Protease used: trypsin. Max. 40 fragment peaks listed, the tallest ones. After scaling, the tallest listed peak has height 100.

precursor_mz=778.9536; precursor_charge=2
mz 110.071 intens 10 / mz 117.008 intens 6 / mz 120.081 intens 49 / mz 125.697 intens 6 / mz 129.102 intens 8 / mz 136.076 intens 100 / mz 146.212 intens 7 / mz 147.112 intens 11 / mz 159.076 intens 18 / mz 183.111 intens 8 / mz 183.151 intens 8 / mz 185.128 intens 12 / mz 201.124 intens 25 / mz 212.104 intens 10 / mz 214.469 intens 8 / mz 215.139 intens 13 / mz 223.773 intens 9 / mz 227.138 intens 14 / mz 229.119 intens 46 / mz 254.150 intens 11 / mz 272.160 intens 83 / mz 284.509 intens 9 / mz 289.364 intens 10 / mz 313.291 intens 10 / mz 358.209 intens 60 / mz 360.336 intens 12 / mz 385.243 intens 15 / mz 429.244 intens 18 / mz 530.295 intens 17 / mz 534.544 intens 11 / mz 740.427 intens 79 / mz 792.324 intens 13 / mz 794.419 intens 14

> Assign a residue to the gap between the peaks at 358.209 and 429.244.
The residue mass of alanine (A) is 71.037, which matches the gap of 71.035.

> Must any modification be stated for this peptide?
None.

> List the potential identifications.
SALLATFIPITAPNK
Estimated confidence: 99%

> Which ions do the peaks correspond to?
272.160 is b3+ | 740.427 is y7+ | 358.209 is y3+ | 120.081 is immonium F | 159.076 is b2+ | 429.244 is y4+ | 530.295 is y5+ | 385.243 is b4+ | 215.139 is int. IT | 185.128 is int. AL | 147.112 is y1+ | 254.150 is b3-H2O+ | 212.104 is int. PN | 129.102 is y1-H2O+

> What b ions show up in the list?
b2, b3 and b4.

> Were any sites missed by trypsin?
None.

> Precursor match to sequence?
The expected m/z is 778.9560, making the error -3.0 ppm.

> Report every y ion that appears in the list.
y1, y3, y4, y5 and y7.